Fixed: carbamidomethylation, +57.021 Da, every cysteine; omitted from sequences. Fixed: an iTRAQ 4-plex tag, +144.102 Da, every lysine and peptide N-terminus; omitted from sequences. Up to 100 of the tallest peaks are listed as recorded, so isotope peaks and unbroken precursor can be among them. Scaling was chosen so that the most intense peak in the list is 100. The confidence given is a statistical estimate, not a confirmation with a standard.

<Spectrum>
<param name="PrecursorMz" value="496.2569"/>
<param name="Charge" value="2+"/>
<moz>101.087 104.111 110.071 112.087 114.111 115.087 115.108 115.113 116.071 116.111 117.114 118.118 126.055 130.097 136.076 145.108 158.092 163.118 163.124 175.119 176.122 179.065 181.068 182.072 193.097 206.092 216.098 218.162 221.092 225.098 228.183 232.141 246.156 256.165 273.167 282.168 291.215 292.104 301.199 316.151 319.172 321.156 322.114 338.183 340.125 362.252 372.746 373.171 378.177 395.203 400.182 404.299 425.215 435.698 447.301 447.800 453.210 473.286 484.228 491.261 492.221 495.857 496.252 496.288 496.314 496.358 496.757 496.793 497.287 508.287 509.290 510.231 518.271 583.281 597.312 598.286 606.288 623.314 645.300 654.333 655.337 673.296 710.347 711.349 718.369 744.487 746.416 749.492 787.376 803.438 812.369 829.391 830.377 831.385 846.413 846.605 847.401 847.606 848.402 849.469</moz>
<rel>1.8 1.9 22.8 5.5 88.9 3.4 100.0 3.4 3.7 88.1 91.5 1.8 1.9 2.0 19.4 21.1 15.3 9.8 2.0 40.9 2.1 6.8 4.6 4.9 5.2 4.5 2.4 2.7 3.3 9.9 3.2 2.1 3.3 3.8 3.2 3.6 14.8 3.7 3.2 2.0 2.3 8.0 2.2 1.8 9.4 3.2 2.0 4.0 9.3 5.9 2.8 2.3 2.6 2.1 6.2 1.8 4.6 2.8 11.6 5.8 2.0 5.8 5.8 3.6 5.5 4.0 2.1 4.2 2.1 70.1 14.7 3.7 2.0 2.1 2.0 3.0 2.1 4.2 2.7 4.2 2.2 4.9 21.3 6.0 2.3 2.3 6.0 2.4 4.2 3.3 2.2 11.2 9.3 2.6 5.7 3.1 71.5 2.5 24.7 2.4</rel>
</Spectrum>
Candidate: HSDLGYR
Confidence in the match: confident, 99%
Lower-ranked matches: -
Mods: only the fixed ones
Mass error: -1.2 ppm
Cleavages seen: 6 of 6
Peaks accounted for: {"110.071": "imm. H", "112.087": "imm. R-NH3", "114.111": "reporter ion", "115.108": "reporter ion", "115.113": "reporter ion", "116.111": "reporter ion", "117.114": "reporter ion", "118.118": "reporter ion iso1", "136.076": "imm. Y", "145.108": "tag ion", "158.092": "y1-NH3", "175.119": "y1", "176.122": "y1 iso1", "193.097": "int GY-CO", "221.092": "int GY", "282.168": "b1", "316.151": "int SDL", "321.156": "y2-NH3", "338.183": "y2", "373.171": "int SDLG", "378.177": "y3-NH3", "395.203": "y3", "484.228": "b3", "491.261": "y4-NH3", "508.287": "y4", "509.290": "y4 iso1", "597.312": "b4", "606.288": "y5-NH3", "623.314": "y5", "654.333": "b5", "655.337": "b5 iso1", "710.347": "y6", "711.349": "y6 iso1"}

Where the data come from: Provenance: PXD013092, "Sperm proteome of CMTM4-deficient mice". The analysed material came from Mus musculus. Experimental condition: material: sperm; itraq mix: Cmtm4 knockout and wild type. The sample was digested using trypsin. Note that the instrument was Q Exactive.